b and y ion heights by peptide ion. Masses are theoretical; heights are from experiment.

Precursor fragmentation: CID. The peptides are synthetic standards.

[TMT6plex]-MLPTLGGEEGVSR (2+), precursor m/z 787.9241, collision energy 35
361.219 400 y3
418.241 170 y4
474.295 480 b2
547.283 160 y5
551.280 10 y11^2
571.348 30 b3
672.395 90 b4
676.326 10 y6
733.348 30 y7
842.501 40 b6
899.522 30 b7
903.453 50 y9
1004.501 40 y10
1028.565 140 b8
1101.553 999 y11
1157.607 160 b9
1214.638 260 y12
1313.697 50 b11
1400.729 40 b12

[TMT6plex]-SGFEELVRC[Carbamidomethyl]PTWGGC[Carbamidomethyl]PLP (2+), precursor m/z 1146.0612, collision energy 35
521.292 20 b3
650.335 60 b4
650.800 20 y11^2
753.385 20 b11^2
779.377 80 b5
786.360 10 y7
846.424 50 b12^2
874.935 60 b13^2
887.408 10 y8
892.461 80 b6
903.446 70 b14^2
983.461 400 b15^2
984.461 60 y9
991.530 110 b7
1031.987 180 b16^2
1088.530 999 b17^2
1147.631 20 b8
1300.593 90 y11
1307.661 50 b9
1399.661 40 y12
1505.762 30 b11
1512.745 40 y13
1641.788 30 y14
1691.841 40 b12
1748.863 20 b13
1770.830 10 y15
1805.884 20 b14
1965.915 20 b15
1974.920 10 y17

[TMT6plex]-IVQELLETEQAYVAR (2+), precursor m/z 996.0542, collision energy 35
343.254 430 b1
345.224 50 y3
442.323 380 b2
508.288 80 y4
570.381 420 b3
579.325 130 y5
699.424 999 b4
707.383 549 y6
812.508 949 b5
836.426 230 y7
925.592 739 b6
937.474 889 y8
1054.635 739 b7
1066.516 719 y9
1155.682 200 b8
1179.600 819 y10
1284.725 210 b9
1292.684 719 y11
1412.783 120 b10
1421.727 450 y12
1483.821 160 b11
1549.786 490 y13
1646.884 90 b12
1648.854 799 y14
1745.952 50 b13
1816.989 100 b14

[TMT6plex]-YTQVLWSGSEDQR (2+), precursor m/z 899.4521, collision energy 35
303.178 639 y2
393.234 140 b1
418.204 50 y3
494.281 90 b2
547.247 10 y4
622.340 280 b3
634.279 30 y5
691.301 110 y6
703.339 10 y12^2
721.408 410 b4
778.333 250 y7
834.492 500 b5
964.412 290 y8
1020.572 270 b6
1077.496 280 y9
1107.604 140 b7
1164.625 30 b8
1176.564 120 y10
1251.657 40 b9
1304.623 70 y11
1380.700 80 b10
1405.671 200 y12
1495.727 999 b11
1623.785 50 b12

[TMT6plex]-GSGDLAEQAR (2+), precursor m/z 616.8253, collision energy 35
175.119 20 y1
246.156 10 y2
287.192 30 b1
374.215 260 y3
430.217 50 y8^2
431.245 40 b3
503.257 30 y4
546.272 999 b4
574.294 60 y5
659.356 220 b5
687.378 969 y6
730.393 280 b6
802.405 40 y7
859.436 430 b7
946.459 50 y9
987.494 160 b8
1058.532 120 b9